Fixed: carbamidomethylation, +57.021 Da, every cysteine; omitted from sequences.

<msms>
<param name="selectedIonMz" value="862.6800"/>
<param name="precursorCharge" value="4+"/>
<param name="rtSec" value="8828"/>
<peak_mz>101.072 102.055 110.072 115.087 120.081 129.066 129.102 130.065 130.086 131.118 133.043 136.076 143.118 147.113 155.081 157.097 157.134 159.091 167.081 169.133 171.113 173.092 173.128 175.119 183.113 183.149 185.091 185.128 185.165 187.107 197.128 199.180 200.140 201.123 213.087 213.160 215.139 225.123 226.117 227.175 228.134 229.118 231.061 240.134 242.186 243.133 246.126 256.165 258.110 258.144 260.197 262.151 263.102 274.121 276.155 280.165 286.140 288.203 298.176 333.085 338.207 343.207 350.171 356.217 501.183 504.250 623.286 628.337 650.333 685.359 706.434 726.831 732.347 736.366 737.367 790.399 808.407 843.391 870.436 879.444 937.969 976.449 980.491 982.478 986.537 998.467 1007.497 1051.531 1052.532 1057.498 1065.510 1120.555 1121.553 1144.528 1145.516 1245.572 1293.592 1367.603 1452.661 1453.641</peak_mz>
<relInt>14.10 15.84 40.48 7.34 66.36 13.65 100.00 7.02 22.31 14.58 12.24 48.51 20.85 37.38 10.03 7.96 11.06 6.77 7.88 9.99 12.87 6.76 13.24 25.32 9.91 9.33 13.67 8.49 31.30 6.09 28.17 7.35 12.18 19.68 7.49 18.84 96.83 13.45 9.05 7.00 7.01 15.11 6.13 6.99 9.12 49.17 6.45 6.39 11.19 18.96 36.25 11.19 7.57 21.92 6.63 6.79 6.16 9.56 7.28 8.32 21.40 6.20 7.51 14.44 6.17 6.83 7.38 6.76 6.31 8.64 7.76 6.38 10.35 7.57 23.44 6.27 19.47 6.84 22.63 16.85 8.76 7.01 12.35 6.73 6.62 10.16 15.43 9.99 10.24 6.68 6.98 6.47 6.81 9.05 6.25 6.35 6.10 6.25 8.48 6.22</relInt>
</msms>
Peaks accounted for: 101.072 [imm. Q]; 102.055 [a1]; 110.072 [imm. H]; 120.081 [imm. F]; 129.102 [y1-H2O]; 130.086 [y1-NH3]; 133.043 [imm. C(cam)]; 136.076 [imm. Y]; 147.113 [y1]; 215.139 [a2]; 225.123 [b2-H2O]; 242.186 [y2-H2O]; 243.133 [b2]; 260.197 [y2]; 280.165 [PVT-H2O internal]; 286.140 [GDI internal]; 298.176 [PVT internal]; 333.085 [CGD internal]; 338.207 [b3-H2O]; 356.217 [b3]; 504.250 [y8 2+]; 685.359 [y5]; 726.831 [y12 2+]; 870.436 [y7]; 1007.497 [y8]; 1452.661 [y12]
Top candidate: EILVEESNVQRVDSPVTVCGDIHGQFYDLK selected as M+1
Confidence: good
Chemical formula: C150H236N40O51S
Calculated mass: 3445.6824 Da
Backbone bonds with an ion: 8 of 29
Protein: Serine/threonine-protein phosphatase 4 catalytic subunit (PPP4C, P60510)

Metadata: The biological source of the sample is Homo sapiens. Conditions of this sample: material: peripheral blood mononuclear cells; treatment: untreated control; extract: cytoplasmic proteins; method: LC-MS/MS, Q Exactive. Peptides were produced with trypsin as the protease. Peptides were fragmented with HCD.